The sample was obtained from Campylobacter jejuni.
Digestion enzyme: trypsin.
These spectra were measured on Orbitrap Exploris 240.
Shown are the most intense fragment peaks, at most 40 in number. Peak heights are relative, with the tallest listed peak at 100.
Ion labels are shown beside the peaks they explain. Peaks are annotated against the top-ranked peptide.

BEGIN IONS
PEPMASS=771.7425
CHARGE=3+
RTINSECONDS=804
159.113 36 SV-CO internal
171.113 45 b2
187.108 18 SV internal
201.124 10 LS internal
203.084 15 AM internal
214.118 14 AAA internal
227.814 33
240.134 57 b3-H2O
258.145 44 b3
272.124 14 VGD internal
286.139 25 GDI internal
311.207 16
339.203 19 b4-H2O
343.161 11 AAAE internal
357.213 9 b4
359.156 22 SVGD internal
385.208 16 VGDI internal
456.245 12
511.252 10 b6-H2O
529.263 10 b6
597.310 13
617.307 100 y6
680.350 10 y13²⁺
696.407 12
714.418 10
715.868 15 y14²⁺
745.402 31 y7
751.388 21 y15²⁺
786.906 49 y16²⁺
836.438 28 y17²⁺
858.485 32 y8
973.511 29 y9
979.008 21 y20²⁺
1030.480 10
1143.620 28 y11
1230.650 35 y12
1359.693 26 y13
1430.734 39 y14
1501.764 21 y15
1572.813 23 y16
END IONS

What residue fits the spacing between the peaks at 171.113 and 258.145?
It works out to 87.032, which fits serine (S) (residue mass 87.032).

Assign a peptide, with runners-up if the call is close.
{"GLSVGDIVAAAESGLDIKPGNAMK": 0.99}

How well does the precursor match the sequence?
Calc. m/z 771.7421, error +0.5 ppm.

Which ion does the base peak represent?
The m/z 617.307 peak is y6, meaning the last 6 residues (PGNAMK), charge 1+.

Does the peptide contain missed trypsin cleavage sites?
None present.

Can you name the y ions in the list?
y6, y7, y8, y9, y11, y12, y13, y14, y15, y16, y17 and y20.